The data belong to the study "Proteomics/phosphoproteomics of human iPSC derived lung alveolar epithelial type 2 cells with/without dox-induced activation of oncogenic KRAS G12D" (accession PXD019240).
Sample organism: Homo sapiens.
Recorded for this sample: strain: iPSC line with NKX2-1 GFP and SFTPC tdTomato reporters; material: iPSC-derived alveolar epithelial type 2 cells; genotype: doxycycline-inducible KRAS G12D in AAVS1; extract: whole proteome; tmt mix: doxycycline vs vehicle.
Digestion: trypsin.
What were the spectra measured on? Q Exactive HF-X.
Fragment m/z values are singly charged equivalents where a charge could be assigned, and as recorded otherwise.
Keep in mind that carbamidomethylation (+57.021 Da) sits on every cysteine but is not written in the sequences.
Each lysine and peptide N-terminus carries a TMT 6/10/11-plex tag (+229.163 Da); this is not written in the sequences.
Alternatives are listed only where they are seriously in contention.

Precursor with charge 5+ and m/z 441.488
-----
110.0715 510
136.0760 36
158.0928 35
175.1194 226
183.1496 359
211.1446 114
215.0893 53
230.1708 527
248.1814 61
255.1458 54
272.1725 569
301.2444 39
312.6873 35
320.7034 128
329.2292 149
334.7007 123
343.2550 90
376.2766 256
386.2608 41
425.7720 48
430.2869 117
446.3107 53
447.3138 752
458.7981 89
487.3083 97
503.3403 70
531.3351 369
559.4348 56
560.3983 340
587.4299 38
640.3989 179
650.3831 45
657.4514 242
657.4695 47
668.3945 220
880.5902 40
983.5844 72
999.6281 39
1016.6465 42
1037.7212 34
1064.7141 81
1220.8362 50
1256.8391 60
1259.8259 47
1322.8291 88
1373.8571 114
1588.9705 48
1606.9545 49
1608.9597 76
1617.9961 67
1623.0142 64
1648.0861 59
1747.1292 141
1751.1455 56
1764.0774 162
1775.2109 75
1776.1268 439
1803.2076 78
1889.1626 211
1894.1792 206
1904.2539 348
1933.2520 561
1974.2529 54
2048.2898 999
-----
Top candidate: KLYKPGAKEPR
Chance of being right: 90%
PTMs: only the fixed ones
Chemical formula: C91[13C]16H179N21[15N]4O23
Theoretical neutral mass: 2202.4024 Da
Intensity explained: 18%
Bond coverage: 5 of 10
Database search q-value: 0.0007
Source protein: Neuferricin (CYB5D2, Q8WUJ1)
Protein positions: 206-216
Peak labels: 136.0760 imm Y, 158.0928 y1-NH3, 175.1194 y1, 230.1708 intact tag, 255.1458 y2-NH3, 272.1725 y2, 559.4348 a1, 587.4299 b1, 983.5844 y7, 1220.8362 b4, 1322.8291 y8-H2O, 1775.2109 a8, 1803.2076 b8